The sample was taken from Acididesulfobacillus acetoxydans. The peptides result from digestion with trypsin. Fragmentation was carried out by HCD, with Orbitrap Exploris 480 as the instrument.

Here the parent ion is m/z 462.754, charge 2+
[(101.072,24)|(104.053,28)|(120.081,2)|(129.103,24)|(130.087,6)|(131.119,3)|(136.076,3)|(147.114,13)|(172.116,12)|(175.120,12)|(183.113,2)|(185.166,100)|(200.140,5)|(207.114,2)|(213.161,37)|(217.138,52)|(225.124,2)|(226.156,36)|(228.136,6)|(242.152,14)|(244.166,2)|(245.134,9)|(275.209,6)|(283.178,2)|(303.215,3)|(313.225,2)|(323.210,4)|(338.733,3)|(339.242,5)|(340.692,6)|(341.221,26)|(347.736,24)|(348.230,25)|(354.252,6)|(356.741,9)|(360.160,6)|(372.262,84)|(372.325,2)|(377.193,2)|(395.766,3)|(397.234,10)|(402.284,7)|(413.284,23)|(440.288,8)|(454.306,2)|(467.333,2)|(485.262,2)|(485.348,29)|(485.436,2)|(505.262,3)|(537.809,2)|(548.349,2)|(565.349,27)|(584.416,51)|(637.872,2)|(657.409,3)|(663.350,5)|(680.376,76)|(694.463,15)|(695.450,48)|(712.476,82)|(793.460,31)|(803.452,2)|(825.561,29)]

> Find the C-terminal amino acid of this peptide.
Arginine, symbol R.

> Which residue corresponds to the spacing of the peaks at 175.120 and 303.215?
The gap amounts to 128.095; the matching residue is lysine (K) at residue mass 128.095.

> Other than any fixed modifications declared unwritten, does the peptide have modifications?
No, none.

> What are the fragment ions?
- y1 +R, 175.120
- y2 +K, 303.215
- y3 +V, 402.284
- y4 +Y, 565.349
- y4²⁺, 283.178
- y5 +D, 680.376
- y5²⁺, 340.692
- y6 +L, 793.460
- y6²⁺, 397.234
- b2 +ML, 245.134
- b3 +D, 360.160
- y5-NH3, 663.350
- a2, 217.138
- Imm-M, 104.053
- Imm-Y, 136.076

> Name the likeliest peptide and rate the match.
MLDYVKR (confident, 99%)
Likely co-fragmented peptide: VLQVLPKK (2+), giving y1 147.114, b2 213.161, y2 275.209, b3 341.221, y3 372.262, b4 440.288, y4 485.348, y5 584.416, y6 712.476, y7 825.561